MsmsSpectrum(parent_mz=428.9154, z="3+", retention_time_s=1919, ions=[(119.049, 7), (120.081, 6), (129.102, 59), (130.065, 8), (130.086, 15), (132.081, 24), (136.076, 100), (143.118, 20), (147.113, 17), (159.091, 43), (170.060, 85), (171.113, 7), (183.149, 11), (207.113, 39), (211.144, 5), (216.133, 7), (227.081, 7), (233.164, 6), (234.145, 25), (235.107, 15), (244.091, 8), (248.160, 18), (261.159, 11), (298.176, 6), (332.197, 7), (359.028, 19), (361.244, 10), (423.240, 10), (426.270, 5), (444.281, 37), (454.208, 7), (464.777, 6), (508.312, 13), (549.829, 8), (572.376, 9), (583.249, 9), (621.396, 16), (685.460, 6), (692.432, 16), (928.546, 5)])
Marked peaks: 147.113 y1 +K, 234.145 y2 +S, 444.281 y4 +PI, 572.376 y5 +K, 685.460 y6 +L, 928.546 y8 +NE, 464.777 y8++, 549.829 y10++ +GL, 129.102 y1-H2O, 130.086 y1-NH3, 216.133 y2-H2O, 426.270 y4-H2O, 454.208 b4-NH3, 583.249 b5-NH3, 423.240 p-NH3+++, 298.176 int. PIS, 159.091 imm W
Interpretation: WGLNELKPISK, probability 99%
Mods: none
Molecular formula: C60H97N15O16
Calculated mass: 1283.7238 Da
Mass error: +0.5 ppm
Cleavages seen: 7 of 10
Stretches of unproven order: G2-L3, N4-E5, P8-I9

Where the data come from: The sample was obtained from Homo sapiens. Sample conditions: material: urine; clinical group: healthy; extract: protein fraction (ultrafiltration retentate, digested); fraction: fraction 6; method: LC-MS/MS, Q Exactive. The experiment used HCD for fragmentation.